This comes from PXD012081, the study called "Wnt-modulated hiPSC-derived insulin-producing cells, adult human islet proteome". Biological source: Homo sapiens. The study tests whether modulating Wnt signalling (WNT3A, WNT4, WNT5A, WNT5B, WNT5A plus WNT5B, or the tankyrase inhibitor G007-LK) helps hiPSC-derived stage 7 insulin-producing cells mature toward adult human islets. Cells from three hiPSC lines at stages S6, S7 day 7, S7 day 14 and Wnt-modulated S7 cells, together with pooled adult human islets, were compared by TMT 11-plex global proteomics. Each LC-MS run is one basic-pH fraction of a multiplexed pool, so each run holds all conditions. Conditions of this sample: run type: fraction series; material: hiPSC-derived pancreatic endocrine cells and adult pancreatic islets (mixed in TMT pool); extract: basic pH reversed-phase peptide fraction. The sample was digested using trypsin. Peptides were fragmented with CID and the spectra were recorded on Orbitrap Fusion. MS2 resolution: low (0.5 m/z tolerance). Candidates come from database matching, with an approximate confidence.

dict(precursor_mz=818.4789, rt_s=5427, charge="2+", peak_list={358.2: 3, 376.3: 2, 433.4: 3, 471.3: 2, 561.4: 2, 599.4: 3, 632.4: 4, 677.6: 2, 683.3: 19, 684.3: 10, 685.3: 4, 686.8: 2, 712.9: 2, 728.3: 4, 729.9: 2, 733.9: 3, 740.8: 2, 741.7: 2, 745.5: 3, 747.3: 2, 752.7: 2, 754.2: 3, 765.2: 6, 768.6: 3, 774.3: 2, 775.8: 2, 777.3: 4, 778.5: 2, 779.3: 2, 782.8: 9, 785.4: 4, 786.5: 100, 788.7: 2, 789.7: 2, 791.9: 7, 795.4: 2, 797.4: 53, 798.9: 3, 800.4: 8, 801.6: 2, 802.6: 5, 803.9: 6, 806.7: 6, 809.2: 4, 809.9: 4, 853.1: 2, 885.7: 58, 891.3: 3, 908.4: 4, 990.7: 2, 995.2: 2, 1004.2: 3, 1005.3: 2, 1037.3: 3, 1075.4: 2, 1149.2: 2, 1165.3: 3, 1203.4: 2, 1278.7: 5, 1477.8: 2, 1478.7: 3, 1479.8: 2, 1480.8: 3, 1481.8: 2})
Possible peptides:
1. [+229.1629]-QLQEYLAQGK[+229.1629] 0.90
PTMs: a TMT 6/10/11-plex tag on the N-terminus and a TMT 6/10/11-plex tag on K10 | Formula: C68[13C]8H124N16[15N]2O21 | Matched intensity: 8% | Organism: Homo sapiens | Neutral mass: 1634.943 Da | Order not fixed by the main ion series: L2-Q3, G9-K10
Fragment annotation: 433.4 [y2] | 561.4 [y3] | 599.4 [b3] | 632.4 [y4] | 745.5 [y5] | 891.3 [b5] | 908.4 [y6] | 1037.3 [y7] | 1075.4 [b7] | 1278.7 [y9]